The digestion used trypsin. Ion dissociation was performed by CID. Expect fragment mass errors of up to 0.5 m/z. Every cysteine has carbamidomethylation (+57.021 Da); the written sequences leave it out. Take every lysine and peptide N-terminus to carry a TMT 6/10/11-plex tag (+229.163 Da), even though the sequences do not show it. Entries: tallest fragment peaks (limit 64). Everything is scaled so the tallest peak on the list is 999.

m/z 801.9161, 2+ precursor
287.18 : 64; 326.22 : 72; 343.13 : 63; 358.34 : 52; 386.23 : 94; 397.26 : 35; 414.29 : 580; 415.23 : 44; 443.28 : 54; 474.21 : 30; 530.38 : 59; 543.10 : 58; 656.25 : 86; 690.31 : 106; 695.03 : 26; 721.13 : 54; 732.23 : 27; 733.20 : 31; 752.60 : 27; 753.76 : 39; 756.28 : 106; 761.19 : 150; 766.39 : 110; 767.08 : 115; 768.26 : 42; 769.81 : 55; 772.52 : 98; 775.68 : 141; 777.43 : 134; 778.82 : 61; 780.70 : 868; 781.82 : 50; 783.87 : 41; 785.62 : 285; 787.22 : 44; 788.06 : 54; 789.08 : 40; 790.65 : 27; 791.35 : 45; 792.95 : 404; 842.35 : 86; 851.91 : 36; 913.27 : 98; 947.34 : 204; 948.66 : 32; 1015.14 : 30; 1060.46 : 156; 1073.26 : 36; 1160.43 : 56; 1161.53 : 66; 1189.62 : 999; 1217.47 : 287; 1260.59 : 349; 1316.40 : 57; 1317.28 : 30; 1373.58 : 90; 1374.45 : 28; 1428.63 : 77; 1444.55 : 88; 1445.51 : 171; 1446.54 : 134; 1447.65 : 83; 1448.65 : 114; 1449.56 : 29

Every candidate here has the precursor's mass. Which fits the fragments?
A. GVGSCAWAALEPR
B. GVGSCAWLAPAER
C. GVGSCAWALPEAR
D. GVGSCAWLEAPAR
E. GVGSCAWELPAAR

Candidate D. Matching b and y ions: 15 for A, 17 for B, 15 for C, 21 for D and 17 for E.

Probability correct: 99%
Explained peaks: 1189.62 b9; 414.29 y4; 792.95 prec-H2O++; 1260.59 b10; 1217.47 y11; 947.34 b7; 1060.46 b8; 761.19 b6; 690.31 b5; 913.27 y8; 386.23 b2; 842.35 y7; 656.25 y6; 1428.63 b12; 1161.53 a9; 287.18 b1; 343.13 y3; 530.38 b4; 543.10 y5; 1160.43 y10; 443.28 b3; 358.34 a2